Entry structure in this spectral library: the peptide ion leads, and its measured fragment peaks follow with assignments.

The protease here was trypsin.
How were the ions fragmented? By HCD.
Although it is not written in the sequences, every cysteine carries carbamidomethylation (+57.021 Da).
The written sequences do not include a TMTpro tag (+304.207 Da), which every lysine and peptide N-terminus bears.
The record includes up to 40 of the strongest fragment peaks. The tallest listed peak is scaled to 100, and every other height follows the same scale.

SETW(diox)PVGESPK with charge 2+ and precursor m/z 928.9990
```
(138.0552,19%)
(204.0870,9%)
(230.1706,33%)
(232.1770,6%)
(233.1805,12%)
(305.2147,24%) (whole tag)
(376.2887,6%)
(388.2891,9%)
(392.2466,19%) (b1)
(404.2824,12%)
(451.3204,22%) (y1)
(503.3518,6%)
(521.2897,19%) (b2)
(522.3577,7%)
(548.3734,100%) (y2)
(590.3843,6%)
(622.3380,17%) (b3)
(635.4052,41%) (y3)
(639.3632,22%)
(670.4063,6%)
(764.4473,6%) (y4)
(812.4128,20%) (a4)
(821.4693,38%) (y5)
(822.3956,10%) (b4-H2O)
(840.4064,68%) (b4)
(910.5679,13%)
(937.4601,10%) (b5)
(1008.5332,15%) (a6)
(1017.5912,45%) (y7)
(1036.5306,23%) (b6)
(1093.5508,12%) (b7)
(1194.5923,6%) (a8)
(1218.6315,8%) (y8-NH3)
(1222.5931,25%) (b8)
(1291.6149,6%) (b9-H2O)
(1309.6250,17%) (b9)
(1695.8619,9%)
(1696.8606,18%)
(1699.8684,16%)
(1700.8679,20%)
```
Confidence: very likely